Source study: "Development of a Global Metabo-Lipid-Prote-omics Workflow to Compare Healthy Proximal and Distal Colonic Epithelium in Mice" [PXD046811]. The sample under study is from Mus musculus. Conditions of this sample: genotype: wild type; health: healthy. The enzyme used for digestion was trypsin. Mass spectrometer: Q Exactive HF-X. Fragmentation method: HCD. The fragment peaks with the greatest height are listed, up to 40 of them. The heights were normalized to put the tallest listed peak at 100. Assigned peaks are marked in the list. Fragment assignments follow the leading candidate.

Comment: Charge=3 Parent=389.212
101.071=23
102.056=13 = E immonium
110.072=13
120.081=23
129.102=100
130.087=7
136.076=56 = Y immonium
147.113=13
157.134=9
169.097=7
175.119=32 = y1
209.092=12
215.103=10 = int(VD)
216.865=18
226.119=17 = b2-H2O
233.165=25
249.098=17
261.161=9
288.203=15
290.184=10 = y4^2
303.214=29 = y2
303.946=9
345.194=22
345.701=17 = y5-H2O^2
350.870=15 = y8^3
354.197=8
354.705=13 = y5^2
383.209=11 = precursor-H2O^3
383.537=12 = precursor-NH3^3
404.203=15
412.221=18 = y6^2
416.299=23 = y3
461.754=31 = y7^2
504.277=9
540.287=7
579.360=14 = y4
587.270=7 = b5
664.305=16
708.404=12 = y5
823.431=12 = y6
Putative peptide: DKVDEYIKR, near certain, 99%
Mods: none
Elemental formula: C51H84N14O17
Cleavages seen: 8 of 8
Taxon: Mus musculus
Precursor neutral mass: 1164.614 Da